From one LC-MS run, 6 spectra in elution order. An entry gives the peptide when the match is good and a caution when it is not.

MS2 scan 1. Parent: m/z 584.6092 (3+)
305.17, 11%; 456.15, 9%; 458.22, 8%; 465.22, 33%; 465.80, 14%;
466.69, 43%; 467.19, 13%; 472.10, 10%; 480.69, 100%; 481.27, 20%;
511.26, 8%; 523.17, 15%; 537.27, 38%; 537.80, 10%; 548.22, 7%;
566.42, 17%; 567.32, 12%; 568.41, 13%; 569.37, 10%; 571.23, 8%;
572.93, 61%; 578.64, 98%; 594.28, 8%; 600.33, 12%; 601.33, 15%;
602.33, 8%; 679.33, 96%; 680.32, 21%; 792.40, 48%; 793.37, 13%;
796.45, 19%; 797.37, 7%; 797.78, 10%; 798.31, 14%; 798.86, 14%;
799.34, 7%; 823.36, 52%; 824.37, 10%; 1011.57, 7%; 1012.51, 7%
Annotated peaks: 679.33 y6; 792.40 y7 +L; 523.17 y9++ +DH; 594.28 b2 +[TMTpro]-C[Carbamidomethyl]E; 823.36 b4 +ND; 480.69 b5++ +H; 537.27 b6++ +L; 465.22 b1 or y8++; 578.64 parent-H2O+++; 793.37 y7 isotope; 824.37 b4 isotope
Leading candidate: [TMTpro]-C[Carbamidomethyl]ENDHLTC[Carbamidomethyl]VGSR
Probability: 99%
Could also be: none found
Formula: C63[13C]7H115N21[15N]2O25S2
Precursor error: +0.4 ppm
Cleavages seen: 5 of 11
Protein: Isoleucine--tRNA ligase (ileS, A0A291Q6K4)
Residues: 467-478

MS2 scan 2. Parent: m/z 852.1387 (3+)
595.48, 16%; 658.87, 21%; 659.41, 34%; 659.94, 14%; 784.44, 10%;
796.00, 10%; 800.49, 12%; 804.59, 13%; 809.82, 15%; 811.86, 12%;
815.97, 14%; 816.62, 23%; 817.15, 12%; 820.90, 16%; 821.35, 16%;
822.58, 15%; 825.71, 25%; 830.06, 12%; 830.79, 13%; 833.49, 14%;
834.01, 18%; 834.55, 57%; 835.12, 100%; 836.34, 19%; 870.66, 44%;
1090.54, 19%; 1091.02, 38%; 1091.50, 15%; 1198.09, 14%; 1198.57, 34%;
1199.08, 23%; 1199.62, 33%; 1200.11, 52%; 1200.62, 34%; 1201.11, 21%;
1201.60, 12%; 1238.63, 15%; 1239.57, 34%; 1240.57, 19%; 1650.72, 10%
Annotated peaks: 784.44 y8; 1238.63 y14; 825.71 y18++; 1090.54 y20++ +PK[TMTpro]; 658.87 b7++; 816.62 y18-H2O++
Leading candidate: [TMTpro]-APK[TMTpro]PGEQPSGAAAAQGGAQPR
Probability: 60%
Could also be: none found

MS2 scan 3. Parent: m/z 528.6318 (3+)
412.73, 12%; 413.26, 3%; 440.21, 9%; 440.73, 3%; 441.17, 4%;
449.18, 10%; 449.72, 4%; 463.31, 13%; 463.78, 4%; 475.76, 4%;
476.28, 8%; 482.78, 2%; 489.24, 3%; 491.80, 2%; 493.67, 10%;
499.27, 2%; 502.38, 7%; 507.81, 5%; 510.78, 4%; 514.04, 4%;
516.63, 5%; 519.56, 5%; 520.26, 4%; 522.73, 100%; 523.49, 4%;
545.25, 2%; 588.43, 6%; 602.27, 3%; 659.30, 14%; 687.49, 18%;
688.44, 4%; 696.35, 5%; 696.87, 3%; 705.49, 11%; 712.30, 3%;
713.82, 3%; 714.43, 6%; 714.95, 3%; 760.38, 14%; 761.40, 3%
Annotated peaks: 545.25 y5; 602.27 y6 +G; 659.30 y7 +G; 760.38 y8 +T; 449.18 y9++ +H; 588.43 b3 +[TMTpro]-ALV; 687.49 b4 +V; 412.73 b5++ +H; 463.31 b6++ +T; 705.49 b12++; 440.21 y9-H2O++; 522.73 parent-H2O+++; 688.44 b4 isotope; 761.40 y8 isotope
Leading candidate: [TMTpro]-ALVVHTGGPSADR
Probability: 99%
Could also be: none found
Formula: C62[13C]7H115N19[15N]2O21
Precursor error: -1.0 ppm
Cleavages seen: 7 of 12
Protein: Uncharacterized protein (KY5_2790, A0A291Q8D1)
Residues: 134-146

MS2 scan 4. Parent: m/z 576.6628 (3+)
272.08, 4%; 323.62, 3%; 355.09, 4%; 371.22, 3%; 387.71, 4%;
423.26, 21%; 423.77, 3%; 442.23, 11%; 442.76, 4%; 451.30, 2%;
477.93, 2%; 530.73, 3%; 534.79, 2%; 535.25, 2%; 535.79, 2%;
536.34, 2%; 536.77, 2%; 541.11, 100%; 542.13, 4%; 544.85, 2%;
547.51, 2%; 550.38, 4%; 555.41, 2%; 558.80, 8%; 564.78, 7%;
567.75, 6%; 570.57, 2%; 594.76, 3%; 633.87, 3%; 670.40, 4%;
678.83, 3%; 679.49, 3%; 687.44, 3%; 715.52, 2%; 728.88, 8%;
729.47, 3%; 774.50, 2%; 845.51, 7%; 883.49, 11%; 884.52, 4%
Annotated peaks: 272.08 y2 +PR; 371.22 y3 +V; 715.52 y7; 883.49 y9 +PA; 442.23 y9++; 477.93 y10++ +A; 774.50 b5; 845.51 b6 +A; 423.26 b6++; 535.79 b9++ +PAG; 679.49 b12++ +STV; 728.88 b13++ +V; 884.52 y9 isotope
Leading candidate: [TMTpro]-QAAAQAPAGSTVVPR
Probability: 90%
Could also be: none found
Formula: C68[13C]7H127N21[15N]2O23
Precursor error: +0.9 ppm
Cleavages seen: 6 of 14
Protein: 3-oxoacyl-[acyl-carrier protein] reductase (KY5_7981c, A0A291QMR7)
Residues: 47-61

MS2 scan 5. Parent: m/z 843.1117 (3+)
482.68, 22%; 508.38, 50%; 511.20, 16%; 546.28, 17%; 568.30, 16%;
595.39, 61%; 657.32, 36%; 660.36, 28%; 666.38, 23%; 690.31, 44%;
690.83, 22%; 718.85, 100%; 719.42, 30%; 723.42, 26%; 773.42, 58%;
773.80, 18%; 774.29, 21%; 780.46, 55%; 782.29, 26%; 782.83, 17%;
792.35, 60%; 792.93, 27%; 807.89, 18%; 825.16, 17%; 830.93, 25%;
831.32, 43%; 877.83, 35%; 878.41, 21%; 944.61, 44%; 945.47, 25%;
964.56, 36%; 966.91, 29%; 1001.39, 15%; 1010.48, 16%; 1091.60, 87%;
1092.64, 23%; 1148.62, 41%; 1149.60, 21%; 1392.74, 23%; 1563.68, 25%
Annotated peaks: 508.38 y2 +GK[TMTpro]; 595.39 y3 +S; 666.38 y4 +A; 723.42 y5 +G; 780.46 y6 +G; 964.56 y8 +PS; 482.68 y8++; 511.20 y9++ +G; 568.30 y11++ +GG; 690.31 y13++ +PM[Oxidation]; 718.85 y14++ +G; 792.35 y15++ +F; 877.83 y17++ +GN; 660.36 b5; 944.61 b8 +LGN; 1091.60 b9 +F; 546.28 b9++; 1148.62 b10 +G; 1392.74 b12 +PM[Oxidation]; 1563.68 b15 +GGG; 782.29 b15++; 831.32 b16++ +P; 966.91 b20++; 1010.48 b21++ +S; 1001.39 b21-H2O++; 773.42 b6 or b15-H2O++; 945.47 b8 isotope; 1092.64 b9 isotope; 1149.60 b10 isotope
Leading candidate: [TMTpro]-GLGGALGNFGPM[Oxidation]GGGPSGGASGK[TMTpro]
Probability: 99%
Could also be: none found
Formula: C96[13C]14H177N27[15N]4O34S
Precursor error: -0.5 ppm
Cleavages seen: 14 of 22
Protein: Stomatin/prohibitin-family membrane protease subunit YbbK (KY5_1699c, A0A291Q5F4)
Residues: 281-303

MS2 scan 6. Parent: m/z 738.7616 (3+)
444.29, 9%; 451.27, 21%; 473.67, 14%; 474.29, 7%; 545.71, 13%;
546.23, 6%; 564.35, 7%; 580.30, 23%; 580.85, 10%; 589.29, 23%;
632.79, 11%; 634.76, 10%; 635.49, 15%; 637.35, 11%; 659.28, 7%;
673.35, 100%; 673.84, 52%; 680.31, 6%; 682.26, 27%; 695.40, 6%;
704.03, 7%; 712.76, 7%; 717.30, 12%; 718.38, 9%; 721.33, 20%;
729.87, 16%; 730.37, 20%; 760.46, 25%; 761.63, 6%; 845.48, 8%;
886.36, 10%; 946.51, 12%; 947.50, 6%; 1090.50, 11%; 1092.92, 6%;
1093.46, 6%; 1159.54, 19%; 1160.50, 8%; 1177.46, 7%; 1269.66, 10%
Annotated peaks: 444.29 y4; 634.76 y12++; 845.48 b6; 946.51 b7 +T; 580.30 b9++ +PD; 637.35 b10++ +D; 886.36 b15++; 947.50 b7 isotope
Leading candidate: [TMTpro]-VADAALTPDDSILLAAVVR
Probability: 60%
Could also be: [TMTpro]-RALSLTGQFAAVDEK[TMTpro] (10%)

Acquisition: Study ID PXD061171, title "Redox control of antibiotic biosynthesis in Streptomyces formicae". The sample analysed here came from Streptomyces formicae. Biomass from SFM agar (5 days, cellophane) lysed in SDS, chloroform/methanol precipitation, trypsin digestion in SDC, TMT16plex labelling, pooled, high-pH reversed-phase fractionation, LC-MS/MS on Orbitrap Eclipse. Digestion: trypsin. Fragment spectra were generated by CID and measured on Orbitrap Eclipse. Fragment masses are of low resolution, good to about 0.5 m/z.